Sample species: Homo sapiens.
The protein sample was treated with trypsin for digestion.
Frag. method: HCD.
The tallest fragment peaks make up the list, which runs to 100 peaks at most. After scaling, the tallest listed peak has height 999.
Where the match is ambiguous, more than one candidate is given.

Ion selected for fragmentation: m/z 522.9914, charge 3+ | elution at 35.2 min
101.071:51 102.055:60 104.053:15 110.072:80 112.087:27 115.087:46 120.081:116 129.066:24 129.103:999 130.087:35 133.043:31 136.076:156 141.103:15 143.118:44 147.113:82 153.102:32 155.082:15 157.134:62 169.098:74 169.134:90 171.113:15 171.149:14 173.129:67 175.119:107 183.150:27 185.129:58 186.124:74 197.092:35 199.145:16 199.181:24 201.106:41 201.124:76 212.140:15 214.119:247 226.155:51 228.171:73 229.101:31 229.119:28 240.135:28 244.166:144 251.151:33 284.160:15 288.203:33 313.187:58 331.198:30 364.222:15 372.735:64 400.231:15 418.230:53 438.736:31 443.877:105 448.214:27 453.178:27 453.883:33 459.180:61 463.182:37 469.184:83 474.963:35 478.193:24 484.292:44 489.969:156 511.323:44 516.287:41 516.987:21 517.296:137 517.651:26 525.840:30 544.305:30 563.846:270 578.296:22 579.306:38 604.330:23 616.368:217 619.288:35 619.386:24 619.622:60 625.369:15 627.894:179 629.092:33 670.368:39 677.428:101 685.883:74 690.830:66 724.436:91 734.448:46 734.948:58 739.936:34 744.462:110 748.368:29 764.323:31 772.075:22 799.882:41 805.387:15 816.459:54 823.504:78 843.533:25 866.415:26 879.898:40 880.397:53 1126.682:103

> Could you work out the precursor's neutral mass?
The value is 1565.952 Da, the product of (m/z − 1.00728) and 3.

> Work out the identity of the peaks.
147.113 -> y1; 244.166 -> y2; 331.198 -> y3; 418.230 -> y4; 517.296 -> y5; 616.368 -> y6; 744.462 -> y7; 372.735 -> y7(2+); 843.533 -> y8; 1126.682 -> y11; 563.846 -> y11(2+); 627.894 -> y12(2+); 677.428 -> y13(2+); 734.448 -> y14(2+); 489.969 -> y14(3+); 214.119 -> b2; 313.187 -> b3; 625.369 -> b6; 724.436 -> b7; 823.504 -> b8; 525.840 -> b10(2+); 129.103 -> y1-H2O; 130.087 -> y1-NH3; 226.155 -> y2-H2O; 201.106 -> y4-NH3(2+); 364.222 -> y7-NH3(2+); 619.386 -> y12-NH3(2+); 197.092 -> b2-NH3; 212.140 -> b4-H2O(2+); 186.124 -> a2; 516.987 -> prec-H2O(3+); 284.160 -> internal PSV; 511.323 -> internal PSVVK; 734.948 -> y14(2+)+i

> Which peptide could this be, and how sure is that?
VNVKPSVVKVVSSPK
How sure: secure